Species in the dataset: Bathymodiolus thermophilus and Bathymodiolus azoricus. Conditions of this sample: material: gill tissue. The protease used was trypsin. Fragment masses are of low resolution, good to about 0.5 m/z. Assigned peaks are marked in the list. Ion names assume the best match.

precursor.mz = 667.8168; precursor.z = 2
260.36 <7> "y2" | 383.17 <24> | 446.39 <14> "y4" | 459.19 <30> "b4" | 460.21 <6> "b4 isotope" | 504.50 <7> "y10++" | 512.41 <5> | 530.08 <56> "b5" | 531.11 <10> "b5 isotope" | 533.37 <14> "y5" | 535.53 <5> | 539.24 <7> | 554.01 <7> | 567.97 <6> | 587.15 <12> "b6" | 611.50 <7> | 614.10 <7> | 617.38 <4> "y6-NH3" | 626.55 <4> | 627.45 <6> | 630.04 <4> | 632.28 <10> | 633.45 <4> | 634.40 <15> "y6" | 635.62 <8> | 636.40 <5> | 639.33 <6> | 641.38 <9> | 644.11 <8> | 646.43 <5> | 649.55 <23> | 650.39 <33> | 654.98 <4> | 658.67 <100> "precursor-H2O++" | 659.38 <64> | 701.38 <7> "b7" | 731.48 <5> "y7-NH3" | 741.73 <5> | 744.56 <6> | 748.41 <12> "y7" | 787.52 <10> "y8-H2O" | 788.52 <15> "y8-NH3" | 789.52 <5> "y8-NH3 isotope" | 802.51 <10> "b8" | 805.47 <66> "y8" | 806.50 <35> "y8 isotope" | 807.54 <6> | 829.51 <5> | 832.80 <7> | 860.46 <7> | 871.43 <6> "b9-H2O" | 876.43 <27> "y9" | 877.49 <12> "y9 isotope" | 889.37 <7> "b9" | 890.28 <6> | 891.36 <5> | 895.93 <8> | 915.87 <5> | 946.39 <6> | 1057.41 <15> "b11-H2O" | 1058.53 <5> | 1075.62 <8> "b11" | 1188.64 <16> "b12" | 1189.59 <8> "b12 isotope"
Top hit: (pyro)-QTDMAGNTSSVLK (0.99)
Mods: cyclisation to pyroglutamate on the N-terminus
Explained intensity: 62%
Backbone bonds with an ion: 9 of 12
Measured neutral mass: 1333.619 Da
Order taken from the database: Q1-D3, S10-V11